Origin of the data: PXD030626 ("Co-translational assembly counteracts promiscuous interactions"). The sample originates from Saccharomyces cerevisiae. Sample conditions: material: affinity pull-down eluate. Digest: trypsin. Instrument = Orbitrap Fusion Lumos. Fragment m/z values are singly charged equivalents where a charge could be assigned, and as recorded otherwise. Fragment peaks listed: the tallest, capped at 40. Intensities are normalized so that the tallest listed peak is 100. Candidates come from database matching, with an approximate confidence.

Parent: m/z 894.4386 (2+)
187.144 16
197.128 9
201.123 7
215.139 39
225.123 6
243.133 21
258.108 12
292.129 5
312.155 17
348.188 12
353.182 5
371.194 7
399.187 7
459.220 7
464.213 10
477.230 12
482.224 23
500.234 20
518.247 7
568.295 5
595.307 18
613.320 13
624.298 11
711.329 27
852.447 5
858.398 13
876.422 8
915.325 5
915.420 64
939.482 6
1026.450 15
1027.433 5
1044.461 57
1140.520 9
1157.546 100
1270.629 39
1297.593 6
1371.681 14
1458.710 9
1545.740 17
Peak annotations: y3 348.188; y4 477.230; y5 624.298; y6 711.329; y7 858.398; y8 915.420; y9 1044.461; y10 1157.546; y11 1270.629; y12 1371.681; y13 1458.710; y14 1545.740; b2 243.133; b5 518.247; y4-18 459.220; y9-18 1026.450; y9-17 1027.433; y10-17 1140.520; b2-18 225.123; b3-18 312.155; b4-18 399.187; b5-18 500.234; b6-18 613.320; a2 215.139; internal LS 201.123; internal GFS 292.129
Peptide: ELSSTIIEGFSFENSK
Reliability: 0.99
Modified residues: none
Monoisotopic mass: 1786.8625 Da
Matched intensity: 80%
Backbone bonds with an ion: 12 of 15
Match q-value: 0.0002
From protein: U3 small nucleolar RNA-associated protein 8 (UTP8, P53276)
Protein positions: 261-276
Species: Saccharomyces cerevisiae
Precursor neutral mass: 1786.863 Da
Order taken from the database: E1-L2, N14-K16